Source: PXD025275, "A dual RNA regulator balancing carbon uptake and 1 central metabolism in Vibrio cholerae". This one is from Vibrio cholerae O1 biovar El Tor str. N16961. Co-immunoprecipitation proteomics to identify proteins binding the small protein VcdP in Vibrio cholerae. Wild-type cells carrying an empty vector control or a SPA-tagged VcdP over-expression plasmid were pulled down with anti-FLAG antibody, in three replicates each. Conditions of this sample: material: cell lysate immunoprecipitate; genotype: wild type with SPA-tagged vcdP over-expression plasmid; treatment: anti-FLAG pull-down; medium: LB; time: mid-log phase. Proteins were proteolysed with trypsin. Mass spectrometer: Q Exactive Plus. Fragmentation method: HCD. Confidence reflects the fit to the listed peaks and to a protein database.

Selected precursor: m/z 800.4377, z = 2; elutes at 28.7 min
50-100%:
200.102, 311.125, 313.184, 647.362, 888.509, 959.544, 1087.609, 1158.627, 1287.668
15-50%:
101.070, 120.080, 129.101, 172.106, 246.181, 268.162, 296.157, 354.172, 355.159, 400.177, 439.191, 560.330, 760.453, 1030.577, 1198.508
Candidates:
1. QAIEAGAAGAISGSAVVK (99%)
Modified residues: none; Molecular formula: C68H118N20O24; Precursor mass error: -1.2 ppm; Matched intensity: 80%; Protein match: Tryptophan synthase alpha chain (trpA, Q9KST7); Species: Vibrio cholerae; Precursor neutral mass: 1598.861 Da; Residues the ladder does not order: Q1-A2, G9-A10, G13-V16, V17-K18
Fragment assignments: 246.18 (y2 +VK); 560.33 (y6); 647.36 (y7 +S); 760.45 (y8 +I); 888.51 (y10 +GA); 959.54 (y11 +A); 1030.58 (y12 +A); 1087.61 (y13 +G); 1158.63 (y14 +A); 1287.67 (y15 +E); 200.10 (b2 +QA); 313.18 (b3 +I); 129.10 (y1-18); 296.16 (b3-17); 101.07 (a1); 172.11 (a2)